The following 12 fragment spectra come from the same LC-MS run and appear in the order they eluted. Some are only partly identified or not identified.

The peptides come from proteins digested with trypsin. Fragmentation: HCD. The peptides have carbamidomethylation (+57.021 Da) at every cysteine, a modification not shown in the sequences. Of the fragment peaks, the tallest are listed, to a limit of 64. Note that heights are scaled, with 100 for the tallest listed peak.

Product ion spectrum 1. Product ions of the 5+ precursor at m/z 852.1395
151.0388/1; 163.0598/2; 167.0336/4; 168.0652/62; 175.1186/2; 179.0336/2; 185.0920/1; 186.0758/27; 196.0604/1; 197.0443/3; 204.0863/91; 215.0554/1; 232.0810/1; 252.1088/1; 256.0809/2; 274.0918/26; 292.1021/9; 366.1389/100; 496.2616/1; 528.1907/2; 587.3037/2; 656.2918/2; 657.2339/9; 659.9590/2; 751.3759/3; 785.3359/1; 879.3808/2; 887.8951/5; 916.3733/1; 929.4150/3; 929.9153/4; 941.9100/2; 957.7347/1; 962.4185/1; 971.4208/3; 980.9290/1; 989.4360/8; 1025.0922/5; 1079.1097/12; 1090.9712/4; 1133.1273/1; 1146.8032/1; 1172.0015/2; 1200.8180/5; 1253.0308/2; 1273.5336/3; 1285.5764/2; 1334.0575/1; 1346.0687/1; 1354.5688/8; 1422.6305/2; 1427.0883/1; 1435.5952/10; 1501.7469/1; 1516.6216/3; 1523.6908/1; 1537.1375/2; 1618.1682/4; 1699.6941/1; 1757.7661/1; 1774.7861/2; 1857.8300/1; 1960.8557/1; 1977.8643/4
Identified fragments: 175.1186 y1 +R, 496.2616 y4 +PSH, 656.2918 y5 +C, 785.3359 y6 +E, 1285.5764 y11, 1422.6305 y12 +H, 1523.6908 y13 +T, 252.1088 b2 +NH, 168.0652 ox HexNAc-2H2O, 186.0758 ox HexNAc-H2O, 204.0863 ox HexNAc, 274.0918 ox NeuAc-H2O, 292.1021 ox NeuAc, 366.1389 ox HexHexNAc, 528.1907 ox Hex2HexNAc, 657.2339 ox HexHexNAcNeuAc, 659.9590 Y1+++, 887.8951 Y0++, 989.4360 Y1++, 1090.9712 Y2++, 1172.0015 Y3++, 1253.0308 Y4++, 1334.0575 Y5++, 1774.7861 Y0, 1977.8643 Y1, 185.0920 int. PS
Suggested sequence: N[+2481.8886]HTHGACLVECPSHR
Probability correct: 0.90
Calculated monoisotopic mass: 4255.6674 Da | Intensity explained: 78% | Bonds covered: 7 of 14 | Precursor neutral mass: 4255.661 Da

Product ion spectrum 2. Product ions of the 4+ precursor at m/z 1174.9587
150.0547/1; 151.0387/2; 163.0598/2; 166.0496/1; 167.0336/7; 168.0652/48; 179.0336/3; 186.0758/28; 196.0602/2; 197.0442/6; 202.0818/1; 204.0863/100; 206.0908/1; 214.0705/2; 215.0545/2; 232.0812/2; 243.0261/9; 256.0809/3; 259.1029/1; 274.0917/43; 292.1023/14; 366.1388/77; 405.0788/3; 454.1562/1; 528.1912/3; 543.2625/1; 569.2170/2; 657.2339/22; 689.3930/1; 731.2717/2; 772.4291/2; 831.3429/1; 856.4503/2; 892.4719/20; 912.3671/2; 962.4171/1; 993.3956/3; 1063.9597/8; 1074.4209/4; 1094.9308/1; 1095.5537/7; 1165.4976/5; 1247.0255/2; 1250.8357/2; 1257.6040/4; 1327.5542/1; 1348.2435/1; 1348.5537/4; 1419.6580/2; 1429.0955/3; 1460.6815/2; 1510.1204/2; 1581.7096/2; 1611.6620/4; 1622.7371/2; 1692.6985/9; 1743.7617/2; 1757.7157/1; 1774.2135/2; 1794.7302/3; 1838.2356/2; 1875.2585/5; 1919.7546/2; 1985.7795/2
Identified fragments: none
Suggested sequence: no confident match
Precursor neutral mass: 4695.806 Da

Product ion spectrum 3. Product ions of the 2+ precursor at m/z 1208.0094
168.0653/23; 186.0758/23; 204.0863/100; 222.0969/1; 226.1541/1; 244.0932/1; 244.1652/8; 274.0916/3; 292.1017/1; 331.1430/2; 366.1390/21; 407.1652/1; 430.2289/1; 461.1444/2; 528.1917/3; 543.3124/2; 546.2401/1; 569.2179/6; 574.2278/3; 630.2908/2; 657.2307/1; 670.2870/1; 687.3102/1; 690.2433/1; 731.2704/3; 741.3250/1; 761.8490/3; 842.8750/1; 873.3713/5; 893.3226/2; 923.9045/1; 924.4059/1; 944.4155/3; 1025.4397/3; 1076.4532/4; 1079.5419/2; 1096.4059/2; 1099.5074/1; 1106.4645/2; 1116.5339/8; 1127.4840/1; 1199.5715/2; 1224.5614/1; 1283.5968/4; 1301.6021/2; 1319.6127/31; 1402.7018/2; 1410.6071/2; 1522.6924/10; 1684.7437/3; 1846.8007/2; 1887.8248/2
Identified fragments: 244.1652 y2 +PK, 430.2289 y4 +AD, 543.3124 y5 +L, 244.0932 b2 +NE, 461.1444 b4 +CG, 574.2278 b5 +I, 687.3102 b6 +L, 873.3713 b8 +AD, 226.1541 y2-H2O, 670.2870 b6-NH3, 741.3250 b7-NH3, 168.0653 ox HexNAc-2H2O, 186.0758 ox HexNAc-H2O, 204.0863 ox HexNAc, 366.1390 ox HexHexNAc, 528.1917 ox Hex2HexNAc, 761.8490 Y2++, 842.8750 Y3++, 923.9045 Y4++, 1116.5339 Y0, 1319.6127 Y1, 1522.6924 Y2, 1684.7437 Y3, 1846.8007 Y4, 331.1430 int. CGI, 924.4059 Y4++ isotope
Suggested sequence: NECGILADPK plus an N-glycan near 1298 Da; its composition is open
Probability correct: 0.90
Precursor neutral mass: 2414.004 Da

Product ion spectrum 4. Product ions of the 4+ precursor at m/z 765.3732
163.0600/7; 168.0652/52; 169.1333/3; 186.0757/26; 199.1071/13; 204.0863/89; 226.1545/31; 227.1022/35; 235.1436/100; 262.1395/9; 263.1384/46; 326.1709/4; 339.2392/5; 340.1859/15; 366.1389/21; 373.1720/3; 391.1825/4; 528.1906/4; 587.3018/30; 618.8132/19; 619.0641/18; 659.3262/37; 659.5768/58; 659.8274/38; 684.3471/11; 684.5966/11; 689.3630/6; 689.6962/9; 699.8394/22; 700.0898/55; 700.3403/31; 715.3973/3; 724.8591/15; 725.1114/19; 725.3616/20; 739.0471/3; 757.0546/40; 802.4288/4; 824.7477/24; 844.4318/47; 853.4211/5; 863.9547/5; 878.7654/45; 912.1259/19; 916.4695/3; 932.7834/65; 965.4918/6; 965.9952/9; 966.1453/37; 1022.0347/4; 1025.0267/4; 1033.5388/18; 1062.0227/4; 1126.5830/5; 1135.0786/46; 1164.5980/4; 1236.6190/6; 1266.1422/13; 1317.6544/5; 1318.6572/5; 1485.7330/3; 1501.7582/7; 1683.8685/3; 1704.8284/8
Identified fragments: 262.1395 y2 +DK, 391.1825 y3 +E, 587.3018 y5 +PV, 715.3973 y6 +K, 802.4288 y7 +S, 916.4695 y8 +N, 1317.6544 y12, 1501.7582 y14 +PS, 863.9547 y16++ +PK, 1033.5388 y19++ +PEL, 689.3630 y19+++, 263.1384 b2 +VY, 689.6962 b19+++, 373.1720 y3-H2O, 1025.0267 b19-H2O++, 235.1436 a2, 168.0652 ox HexNAc-2H2O, 186.0757 ox HexNAc-H2O, 204.0863 ox HexNAc, 366.1389 ox HexHexNAc, 528.1906 ox Hex2HexNAc, 684.3471 Y2++++, 724.8591 Y3++++, 844.4318 Y1+++, 912.1259 Y2+++, 966.1453 Y3+++, 1164.5980 Y0++, 1266.1422 Y1++, 199.1071 int. PE-CO, 226.1545 int. PK, 227.1022 int. PE, 326.1709 int. PVE, 339.2392 int. LPK, 340.1859 int. PEL, 684.5966 Y2++++ isotope, 725.1114 Y3++++ isotope, 725.3616 Y3++++ 2nd isotope, 1318.6572 y12 isotope
Suggested sequence: VYPELPKPSISSN[+730.2644]NSKPVEDK
Probability correct: 0.90
Calculated monoisotopic mass: 3057.4653 Da | Intensity explained: 57% | Bonds covered: 10 of 20 | Precursor neutral mass: 3057.464 Da

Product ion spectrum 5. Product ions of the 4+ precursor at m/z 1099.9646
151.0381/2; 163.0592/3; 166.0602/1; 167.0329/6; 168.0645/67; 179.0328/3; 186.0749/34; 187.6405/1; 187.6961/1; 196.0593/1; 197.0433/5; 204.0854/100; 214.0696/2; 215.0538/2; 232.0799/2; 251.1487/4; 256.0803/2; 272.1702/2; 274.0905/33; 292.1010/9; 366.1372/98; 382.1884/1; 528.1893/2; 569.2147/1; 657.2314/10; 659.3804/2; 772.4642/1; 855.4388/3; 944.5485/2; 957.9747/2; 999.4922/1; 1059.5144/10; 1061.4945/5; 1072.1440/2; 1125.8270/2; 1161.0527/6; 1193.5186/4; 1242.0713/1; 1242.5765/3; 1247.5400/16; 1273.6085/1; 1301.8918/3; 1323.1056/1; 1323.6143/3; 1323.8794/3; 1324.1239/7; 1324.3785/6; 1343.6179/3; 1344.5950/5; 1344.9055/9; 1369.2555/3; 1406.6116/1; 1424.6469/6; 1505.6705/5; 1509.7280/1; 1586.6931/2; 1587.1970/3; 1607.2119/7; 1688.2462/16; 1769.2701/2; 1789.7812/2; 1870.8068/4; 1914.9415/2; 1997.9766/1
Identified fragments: 272.1702 y2 +PR, 659.3804 y6, 772.4642 y7 +L, 944.5485 y9 +TA, 251.1487 b2 +IH, 382.1884 b3 +M, 168.0645 ox HexNAc-2H2O, 186.0749 ox HexNAc-H2O, 204.0854 ox HexNAc, 274.0905 ox NeuAc-H2O, 292.1010 ox NeuAc, 366.1372 ox HexHexNAc, 528.1893 ox Hex2HexNAc, 657.2314 ox HexHexNAcNeuAc, 957.9747 Y0++, 1059.5144 Y1++, 1161.0527 Y2++, 1242.0713 Y3++, 1323.1056 Y4++, 1914.9415 Y0, 1242.5765 Y3++ isotope, 1323.6143 Y4++ isotope, 1324.1239 Y4++ 2nd isotope
Suggested sequence: IHMDCSN[+2481.8886]LTALATSKPR
Probability correct: 0.90
Calculated monoisotopic mass: 4395.8338 Da | Intensity explained: 73% | Bonds covered: 6 of 16 | Precursor neutral mass: 4395.829 Da

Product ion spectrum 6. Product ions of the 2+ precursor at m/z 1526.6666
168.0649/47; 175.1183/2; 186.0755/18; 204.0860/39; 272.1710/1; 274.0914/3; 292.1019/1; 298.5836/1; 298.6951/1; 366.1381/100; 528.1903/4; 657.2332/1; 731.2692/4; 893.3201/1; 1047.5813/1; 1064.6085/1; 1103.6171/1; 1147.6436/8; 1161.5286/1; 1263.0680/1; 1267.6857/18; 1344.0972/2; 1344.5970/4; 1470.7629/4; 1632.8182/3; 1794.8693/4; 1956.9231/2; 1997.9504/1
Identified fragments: none
Suggested sequence: none found
Precursor neutral mass: 3051.319 Da

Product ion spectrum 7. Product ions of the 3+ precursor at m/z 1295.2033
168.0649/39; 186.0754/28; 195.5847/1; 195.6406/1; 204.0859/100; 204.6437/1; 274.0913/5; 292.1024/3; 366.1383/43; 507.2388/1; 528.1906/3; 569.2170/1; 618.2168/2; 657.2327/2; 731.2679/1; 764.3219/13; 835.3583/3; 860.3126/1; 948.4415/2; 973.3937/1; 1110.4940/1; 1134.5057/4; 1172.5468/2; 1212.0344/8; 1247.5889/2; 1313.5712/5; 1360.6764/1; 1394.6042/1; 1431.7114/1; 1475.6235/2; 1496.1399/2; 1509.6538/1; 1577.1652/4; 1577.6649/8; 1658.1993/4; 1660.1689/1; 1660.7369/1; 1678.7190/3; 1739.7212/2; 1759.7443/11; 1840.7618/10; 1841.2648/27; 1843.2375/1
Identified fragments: 507.2388 y5, 764.3219 y7 +PC, 835.3583 y8 +A, 948.4415 y9 +L, 1134.5057 y11 +GE, 1247.5889 y12 +L, 1360.6764 y13 +L, 1431.7114 y14 +A, 860.3126 b8, 973.3937 b9 +L, 292.1024 b3-H2O, 1840.7618 b18-NH3, 168.0649 ox HexNAc-2H2O, 186.0754 ox HexNAc-H2O, 204.0859 ox HexNAc, 366.1383 ox HexHexNAc, 528.1906 ox Hex2HexNAc, 1110.4940 Y0++, 1212.0344 Y1++, 1313.5712 Y2++, 1394.6042 Y3++, 1475.6235 Y4++, 618.2168 int. PCGSTD
Suggested sequence: GDHNDSYALLGELAPCGSTDK plus an N-glycan near 1664 Da; its composition is open
Probability correct: 0.90
Precursor neutral mass: 3882.588 Da

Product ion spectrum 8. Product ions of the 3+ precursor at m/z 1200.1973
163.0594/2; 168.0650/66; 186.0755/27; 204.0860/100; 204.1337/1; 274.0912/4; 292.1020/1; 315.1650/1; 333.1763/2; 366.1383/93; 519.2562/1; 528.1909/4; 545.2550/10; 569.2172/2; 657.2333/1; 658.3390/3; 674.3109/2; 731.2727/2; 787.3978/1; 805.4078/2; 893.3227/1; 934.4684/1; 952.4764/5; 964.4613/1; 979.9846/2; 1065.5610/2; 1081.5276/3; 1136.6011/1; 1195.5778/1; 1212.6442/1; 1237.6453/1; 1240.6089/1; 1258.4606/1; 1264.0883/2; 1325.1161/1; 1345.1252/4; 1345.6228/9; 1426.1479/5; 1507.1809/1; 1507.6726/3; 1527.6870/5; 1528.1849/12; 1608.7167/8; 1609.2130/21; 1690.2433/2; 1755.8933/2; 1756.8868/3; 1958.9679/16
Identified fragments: 204.1337 y2 +GK, 333.1763 y3 +E, 545.2550 y5 +PD, 658.3390 y6 +L, 805.4078 y7 +F, 952.4764 y8 +F, 1065.5610 y9 +I, 1136.6011 y10 +A, 1237.6453 y11 +T, 519.2562 b5, 315.1650 y3-H2O, 674.3109 b7-NH3, 787.3978 b8-NH3, 934.4684 b9-NH3, 1081.5276 b10-NH3, 168.0650 ox HexNAc-2H2O, 186.0755 ox HexNAc-H2O, 204.0860 ox HexNAc, 274.0912 ox NeuAc-H2O, 292.1020 ox NeuAc, 366.1383 ox HexHexNAc, 528.1909 ox Hex2HexNAc, 657.2333 ox HexHexNAcNeuAc, 979.9846 Y1++, 1755.8933 Y0, 1958.9679 Y1, 1756.8868 Y0 isotope
Suggested sequence: YLGNATAIFFLPDEGK, glycosylated (about 1841 Da of glycan, composition uncertain), taking the precursor as the M+2 isotope peak
Probability correct: 0.90
Precursor neutral mass: 3597.570 Da

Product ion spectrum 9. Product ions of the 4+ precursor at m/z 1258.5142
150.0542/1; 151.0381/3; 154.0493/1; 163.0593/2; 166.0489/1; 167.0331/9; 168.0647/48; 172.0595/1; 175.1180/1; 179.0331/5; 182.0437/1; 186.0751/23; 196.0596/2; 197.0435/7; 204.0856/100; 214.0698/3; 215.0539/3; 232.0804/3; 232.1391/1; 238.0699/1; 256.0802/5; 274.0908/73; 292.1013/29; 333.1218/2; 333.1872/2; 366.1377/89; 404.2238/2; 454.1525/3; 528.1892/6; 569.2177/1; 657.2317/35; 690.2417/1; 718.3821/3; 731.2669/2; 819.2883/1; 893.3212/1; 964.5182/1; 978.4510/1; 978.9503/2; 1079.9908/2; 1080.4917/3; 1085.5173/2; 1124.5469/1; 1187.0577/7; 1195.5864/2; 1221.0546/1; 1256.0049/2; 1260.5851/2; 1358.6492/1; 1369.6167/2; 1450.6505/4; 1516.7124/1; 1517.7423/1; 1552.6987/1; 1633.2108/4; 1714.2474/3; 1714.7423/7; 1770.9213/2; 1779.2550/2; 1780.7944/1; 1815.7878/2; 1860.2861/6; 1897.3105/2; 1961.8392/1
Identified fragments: 175.1180 y1 +R, 232.1391 y2 +G, 333.1872 y3 +T, 404.2238 y4 +A, 718.3821 y7 +SNL, 964.5182 y9 +FV, 1124.5469 y10 +C, 1195.5864 y11 +A, 1358.6492 y12 +Y, 1516.7124 y14 +GT, 978.4510 y18++, 168.0647 ox HexNAc-2H2O, 186.0751 ox HexNAc-H2O, 204.0856 ox HexNAc, 274.0908 ox NeuAc-H2O, 292.1013 ox NeuAc, 366.1377 ox HexHexNAc, 528.1892 ox Hex2HexNAc, 657.2317 ox HexHexNAcNeuAc, 1085.5173 Y0++, 1187.0577 Y1++, 1369.6167 Y3++, 1450.6505 Y4++, 978.9503 y18++ isotope
Suggested sequence: ITPNNNGTYACFVSNLATGR, glycosylated (about 2861 Da of glycan, composition uncertain)
Probability correct: 0.90
Precursor neutral mass: 5030.028 Da

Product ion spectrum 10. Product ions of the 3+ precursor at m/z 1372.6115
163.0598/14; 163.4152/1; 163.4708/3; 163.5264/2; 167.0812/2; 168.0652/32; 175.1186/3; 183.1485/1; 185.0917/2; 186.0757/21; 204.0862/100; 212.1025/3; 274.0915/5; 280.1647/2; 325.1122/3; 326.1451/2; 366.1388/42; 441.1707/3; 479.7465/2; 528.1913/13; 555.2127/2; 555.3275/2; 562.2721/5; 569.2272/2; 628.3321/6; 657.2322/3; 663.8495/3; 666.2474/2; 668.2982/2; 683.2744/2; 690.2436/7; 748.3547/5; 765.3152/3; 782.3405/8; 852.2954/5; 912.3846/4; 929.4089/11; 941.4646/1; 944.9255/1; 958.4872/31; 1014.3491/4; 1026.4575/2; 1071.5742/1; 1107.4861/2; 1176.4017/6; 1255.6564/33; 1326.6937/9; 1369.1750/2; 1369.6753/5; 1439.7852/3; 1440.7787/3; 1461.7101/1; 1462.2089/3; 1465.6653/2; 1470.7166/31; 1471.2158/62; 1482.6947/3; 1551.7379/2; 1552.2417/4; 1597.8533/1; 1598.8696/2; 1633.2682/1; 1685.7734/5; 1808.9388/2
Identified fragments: 175.1186 y1 +R, 562.2721 y5, 748.3547 y6 +W, 958.4872 y8 +PI, 479.7465 y8++, 1071.5742 y9 +I, 1255.6564 y11 +PS, 628.3321 y11++, 1326.6937 y12 +A, 663.8495 y12++, 1439.7852 y13 +L, 1597.8533 y15 +GT, 1808.9388 y17 +PN, 212.1025 b2 +NP, 326.1451 b3 +N, 555.2127 b5 +ND, 683.2744 b6 +Q, 782.3405 b7 +V, 929.4089 b8 +F, 1026.4575 b9 +P, 1482.6947 b14, 941.4646 y8-NH3, 666.2474 b6-NH3, 765.3152 b7-NH3, 912.3846 b8-NH3, 1465.6653 b14-NH3, 168.0652 ox HexNAc-2H2O, 186.0757 ox HexNAc-H2O, 204.0862 ox HexNAc, 366.1388 ox HexHexNAc, 528.1913 ox Hex2HexNAc, 1369.1750 Y0++, 1470.7166 Y1++, 167.0812 int. PS-H2O, 185.0917 int. PS, 441.1707 int. PNND, 569.2272 int. PNNDQ, 668.2982 int. PNNDQV, 1369.6753 Y0++ isotope, 1440.7787 y13 isotope, 1471.2158 Y1++ isotope, 1598.8696 y15 isotope
Suggested sequence: NPNNDQVFPNGTLAPSIPIWGGSWR plus an N-glycan near 1378 Da; its composition is open
Probability correct: 0.90
Precursor neutral mass: 4114.813 Da

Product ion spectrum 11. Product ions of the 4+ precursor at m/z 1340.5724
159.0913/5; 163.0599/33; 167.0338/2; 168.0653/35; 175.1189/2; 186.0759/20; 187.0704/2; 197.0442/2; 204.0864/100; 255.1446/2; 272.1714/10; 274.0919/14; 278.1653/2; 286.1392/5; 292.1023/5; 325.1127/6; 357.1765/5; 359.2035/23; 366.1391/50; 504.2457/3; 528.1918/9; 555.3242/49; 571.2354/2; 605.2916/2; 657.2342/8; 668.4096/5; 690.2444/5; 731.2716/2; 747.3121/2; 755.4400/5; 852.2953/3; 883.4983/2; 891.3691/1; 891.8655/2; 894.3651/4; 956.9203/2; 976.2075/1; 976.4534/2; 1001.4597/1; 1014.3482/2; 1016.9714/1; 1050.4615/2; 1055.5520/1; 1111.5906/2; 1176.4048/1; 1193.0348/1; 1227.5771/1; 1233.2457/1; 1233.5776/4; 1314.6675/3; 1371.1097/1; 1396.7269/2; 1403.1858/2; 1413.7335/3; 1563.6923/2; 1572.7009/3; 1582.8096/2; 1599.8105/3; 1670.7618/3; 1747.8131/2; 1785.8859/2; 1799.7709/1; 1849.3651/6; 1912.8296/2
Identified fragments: 175.1189 y1 +R, 272.1714 y2 +P, 359.2035 y3 +S, 555.3242 y5 +PV, 278.1653 y5++, 668.4096 y6 +L, 755.4400 y7 +S, 883.4983 y8 +Q, 1111.5906 y10 +NN, 1396.7269 y12 +WV, 1582.8096 y13 +W, 187.0704 b2 +DA, 286.1392 b3 +V, 357.1765 b4 +A, 504.2457 b5 +F, 605.2916 b6 +T, 894.3651 b8 +CE, 1912.8296 b17, 255.1446 y2-NH3, 747.3121 b7-H2O, 168.0653 ox HexNAc-2H2O, 186.0759 ox HexNAc-H2O, 204.0864 ox HexNAc, 366.1391 ox HexHexNAc, 528.1918 ox Hex2HexNAc, 1233.2457 Y1+++, 1747.8131 Y0++, 1849.3651 Y1++, 571.2354 int. PETQD, 159.0913 Imm-W, 1233.5776 Y1+++ isotope
Suggested sequence: DAVAFTCEPETQDATYLWWVNNQSLPVSPR, glycosylated (about 1865 Da of glycan, composition uncertain)
Probability correct: 0.90
Precursor neutral mass: 5358.260 Da

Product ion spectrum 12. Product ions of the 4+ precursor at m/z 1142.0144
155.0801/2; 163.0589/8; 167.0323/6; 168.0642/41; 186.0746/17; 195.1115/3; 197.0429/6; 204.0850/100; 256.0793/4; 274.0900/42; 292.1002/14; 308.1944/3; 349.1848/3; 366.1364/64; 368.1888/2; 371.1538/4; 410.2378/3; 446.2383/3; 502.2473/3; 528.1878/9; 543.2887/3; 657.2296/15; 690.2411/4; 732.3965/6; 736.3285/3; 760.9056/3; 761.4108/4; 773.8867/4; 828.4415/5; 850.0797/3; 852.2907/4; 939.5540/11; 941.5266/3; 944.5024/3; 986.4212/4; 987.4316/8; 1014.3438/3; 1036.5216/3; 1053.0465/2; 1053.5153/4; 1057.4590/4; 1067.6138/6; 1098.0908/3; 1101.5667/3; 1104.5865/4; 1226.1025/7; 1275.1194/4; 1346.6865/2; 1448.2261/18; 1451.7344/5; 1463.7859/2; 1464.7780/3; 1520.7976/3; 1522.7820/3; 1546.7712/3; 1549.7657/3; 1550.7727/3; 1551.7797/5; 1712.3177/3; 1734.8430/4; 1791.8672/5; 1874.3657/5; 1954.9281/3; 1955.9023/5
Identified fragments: none
Suggested sequence: not identified
Precursor neutral mass: 4564.028 Da